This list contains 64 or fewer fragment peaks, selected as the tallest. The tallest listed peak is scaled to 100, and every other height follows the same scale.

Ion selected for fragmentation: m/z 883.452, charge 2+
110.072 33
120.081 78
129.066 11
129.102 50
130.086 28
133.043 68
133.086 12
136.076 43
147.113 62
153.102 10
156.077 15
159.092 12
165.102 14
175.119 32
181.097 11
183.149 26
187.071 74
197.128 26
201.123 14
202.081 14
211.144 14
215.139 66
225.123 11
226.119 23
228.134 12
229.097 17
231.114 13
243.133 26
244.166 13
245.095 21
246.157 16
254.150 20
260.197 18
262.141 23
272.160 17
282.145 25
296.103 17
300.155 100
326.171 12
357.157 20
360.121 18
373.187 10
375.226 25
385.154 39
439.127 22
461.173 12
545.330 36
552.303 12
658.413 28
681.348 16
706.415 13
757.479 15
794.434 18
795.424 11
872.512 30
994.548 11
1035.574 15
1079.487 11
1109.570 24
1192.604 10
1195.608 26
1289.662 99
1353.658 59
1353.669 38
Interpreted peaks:
| m/z | ion |
|---|---|
| 147.113 | y1 +K |
| 260.197 | y2 +L |
| 552.303 | y4 +EY |
| 681.348 | y5 +E |
| 794.434 | y6 +I |
| 994.548 | y8 +TV |
| 1109.570 | y9 +D |
| 1353.658 | y11 +PM[Oxidation] |
| 187.071 | b2 +EG |
| 300.155 | b3 +L |
| 129.102 | y1-H2O |
| 130.086 | y1-NH3 |
| 1192.604 | y10-CH4SO |
| 1289.662 | y11-CH4SO |
| 282.145 | b3-H2O |
| 272.160 | a3 |
| 360.121 | int(PM[Oxidation]D) |
| 461.173 | int(PM[Oxidation]DT) |
| 136.076 | immonium Y |
Putative IDs:
1. EGLLPM[Oxidation]DTVIEEYLK - confident
Modifications: oxidation on M6
Elemental formula: C79H128N16O27S
Bonds covered: 10 of 14
Source protein: SFRICE_010184 (LOC118273565, A0A2H1WKN8)
Location: 249-263
Stretches of unproven order: E1-G2, P5-M6, T8-V9, E12-Y13

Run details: The study covers Spodoptera frugiperda and Trichoplusia ni. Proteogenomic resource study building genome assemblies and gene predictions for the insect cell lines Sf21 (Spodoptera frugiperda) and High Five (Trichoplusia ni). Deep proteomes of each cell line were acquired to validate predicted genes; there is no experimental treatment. Sample conditions: strain: Sf21; material: cells; extract: tryptic peptides, high pH reversed-phase prefractionated; method: MaxQuant Andromeda peak list, HCD FTMS. Protease for the digest: trypsin. These are deconvoluted peaks, so an ion of higher charge, the precursor included, can appear at its 1+ m/z.